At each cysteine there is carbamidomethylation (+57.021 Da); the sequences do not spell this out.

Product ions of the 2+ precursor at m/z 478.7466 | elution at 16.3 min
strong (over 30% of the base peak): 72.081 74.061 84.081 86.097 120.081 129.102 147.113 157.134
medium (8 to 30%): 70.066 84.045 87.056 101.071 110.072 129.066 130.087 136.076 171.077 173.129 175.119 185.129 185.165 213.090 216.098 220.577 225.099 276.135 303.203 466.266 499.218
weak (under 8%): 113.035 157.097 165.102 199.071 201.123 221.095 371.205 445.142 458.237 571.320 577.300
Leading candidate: TNFQYGVK
Confidence in the match: secure
PTMs: none | Molecular formula: C44H65N11O13 | Monoisotopic mass: 955.4763 Da | Precursor error: +2.4 ppm | Bonds covered: 4 of 7 | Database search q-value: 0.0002 | Species: Saccharomyces cerevisiae | Neutral mass: 955.479 Da | Residues the ladder does not order: T1-N2, F3-Q4, G6-V7
Fragment assignments: 147.113 y1 | 303.203 y3 | 466.266 y4 | 216.098 b2 | 129.102 y1-H2O | 130.087 y1-NH3 | 577.300 y5-NH3 | 199.071 b2-NH3 | 74.061 a1 | 72.081 immonium V | 84.045 immonium Q-NH3 | 84.081 immonium K-NH3 | 87.056 immonium N | 101.071 immonium Q | 120.081 immonium F | 136.076 immonium Y

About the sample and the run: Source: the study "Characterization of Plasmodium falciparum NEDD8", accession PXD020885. Origin (species): Saccharomyces cerevisiae. The sample: strain: BY4741; material: anti-HA immunoprecipitate of cell lysate; genotype: rub1 deletion expressing HA-tagged P. falciparum NEDD8; treatment: anti-HA immunoprecipitation; medium: YPD; extract: in-gel tryptic digest. Digestion of the proteins employed trypsin. Run on Q Exactive HF, fragmented with HCD.